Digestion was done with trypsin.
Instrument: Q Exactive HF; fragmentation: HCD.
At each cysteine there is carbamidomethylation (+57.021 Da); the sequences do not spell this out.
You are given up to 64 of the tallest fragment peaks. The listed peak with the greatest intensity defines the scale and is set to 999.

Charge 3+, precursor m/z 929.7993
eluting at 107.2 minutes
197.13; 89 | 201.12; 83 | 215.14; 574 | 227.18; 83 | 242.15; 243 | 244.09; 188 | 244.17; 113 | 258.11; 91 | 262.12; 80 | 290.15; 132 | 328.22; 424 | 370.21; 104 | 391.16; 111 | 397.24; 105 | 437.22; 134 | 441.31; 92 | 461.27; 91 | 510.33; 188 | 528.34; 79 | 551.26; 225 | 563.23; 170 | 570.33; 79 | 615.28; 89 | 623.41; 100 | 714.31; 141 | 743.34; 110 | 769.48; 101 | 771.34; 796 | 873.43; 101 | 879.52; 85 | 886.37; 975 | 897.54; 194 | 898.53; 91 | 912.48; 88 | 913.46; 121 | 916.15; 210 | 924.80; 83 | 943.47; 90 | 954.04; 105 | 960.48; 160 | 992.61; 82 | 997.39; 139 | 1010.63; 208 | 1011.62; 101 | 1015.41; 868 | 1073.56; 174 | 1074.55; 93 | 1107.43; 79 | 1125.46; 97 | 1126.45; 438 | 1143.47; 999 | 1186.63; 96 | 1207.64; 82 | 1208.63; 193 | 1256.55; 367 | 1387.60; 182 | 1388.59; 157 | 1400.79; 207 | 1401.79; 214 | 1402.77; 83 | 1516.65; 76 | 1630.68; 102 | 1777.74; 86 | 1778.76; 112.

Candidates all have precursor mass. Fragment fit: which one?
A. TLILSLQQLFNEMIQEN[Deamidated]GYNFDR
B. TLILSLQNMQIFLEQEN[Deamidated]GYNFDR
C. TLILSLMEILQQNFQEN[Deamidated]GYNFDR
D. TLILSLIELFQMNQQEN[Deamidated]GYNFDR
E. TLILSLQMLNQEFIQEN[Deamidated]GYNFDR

TLILSLQQLFNEMIQEN[Deamidated]GYNFDR, listed as A.

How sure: secure, 99%
Labelled peaks:
| m/z | ion |
|---|---|
| 290.15 | y2 |
| 437.22 | y3 |
| 551.26 | y4 |
| 714.31 | y5 |
| 771.34 | y6 |
| 886.37 | y7 |
| 1015.41 | y8 |
| 1143.47 | y9 |
| 1256.55 | y10 |
| 1387.60 | y11 |
| 1516.65 | y12 |
| 1630.68 | y13 |
| 1777.74 | y14 |
| 215.14 | b2 |
| 328.22 | b3 |
| 441.31 | b4 |
| 528.34 | b5 |
| 769.48 | b7 |
| 897.54 | b8 |
| 1010.63 | b9 |
| 1400.79 | b12 |
| 997.39 | y8-H2O |
| 1125.46 | y9-H2O |
| 1126.45 | y9-NH3 |
| 563.23 | y9-H2O(2+) |
| 197.13 | b2-H2O |
| 510.33 | b5-H2O |
| 623.41 | b6-H2O |
| 879.52 | b8-H2O |
| 992.61 | b9-H2O |
| 201.12 | internal LS |
| 227.18 | internal LI |
| 242.15 | internal LQ |
| 244.09 | internal NE |
| 258.11 | internal QE |
| 262.12 | internal FN |
| 370.21 | internal LQQ |
| 391.16 | internal FNE |
| 1401.79 | b12+i |